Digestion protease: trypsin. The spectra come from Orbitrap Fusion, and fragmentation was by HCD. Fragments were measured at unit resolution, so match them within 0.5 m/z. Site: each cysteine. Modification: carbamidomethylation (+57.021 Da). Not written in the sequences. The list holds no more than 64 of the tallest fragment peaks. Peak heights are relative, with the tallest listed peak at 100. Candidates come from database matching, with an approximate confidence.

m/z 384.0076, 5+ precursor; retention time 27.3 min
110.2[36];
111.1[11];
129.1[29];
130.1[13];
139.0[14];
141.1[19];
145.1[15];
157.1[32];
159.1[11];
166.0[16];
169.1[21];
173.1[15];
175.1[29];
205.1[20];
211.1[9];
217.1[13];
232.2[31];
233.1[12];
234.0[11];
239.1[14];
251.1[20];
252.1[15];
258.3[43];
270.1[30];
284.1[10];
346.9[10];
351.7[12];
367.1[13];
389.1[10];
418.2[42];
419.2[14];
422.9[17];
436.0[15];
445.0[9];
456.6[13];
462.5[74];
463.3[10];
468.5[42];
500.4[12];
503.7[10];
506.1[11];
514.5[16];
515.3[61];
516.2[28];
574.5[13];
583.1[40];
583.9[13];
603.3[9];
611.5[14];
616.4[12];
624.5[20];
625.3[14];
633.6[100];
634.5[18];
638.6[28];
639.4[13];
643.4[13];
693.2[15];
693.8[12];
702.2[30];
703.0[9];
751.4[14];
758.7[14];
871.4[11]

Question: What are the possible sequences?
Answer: PATMLHTHRVEKPWGR
Estimated probability: 0.99
Other contenders: -

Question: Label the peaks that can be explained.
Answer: 175.1 -> y1+, 232.2 -> y2+, 418.2 -> y3+, 515.3 -> y4+, 258.3 -> y4++, 643.4 -> y5+, 583.1 -> y9++, 633.6 -> y10++, 702.2 -> y11++, 468.5 -> y11+++, 169.1 -> b2+, 270.1 -> b3+, 157.1 -> y1-H2O+, 141.1 -> a2+, 514.5 -> y8++ or b9-H2O++, 110.2 -> imm. H, 159.1 -> imm. W, 419.2 -> y3+ 13C, 516.2 -> y4+ 13C

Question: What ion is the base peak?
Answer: That peak, m/z 633.6, is y10++: the last 10 residues (THRVEKPWGR), charge 2+.

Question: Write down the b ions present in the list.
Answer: b2 and b3.

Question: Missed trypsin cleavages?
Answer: The count is 1, after R9.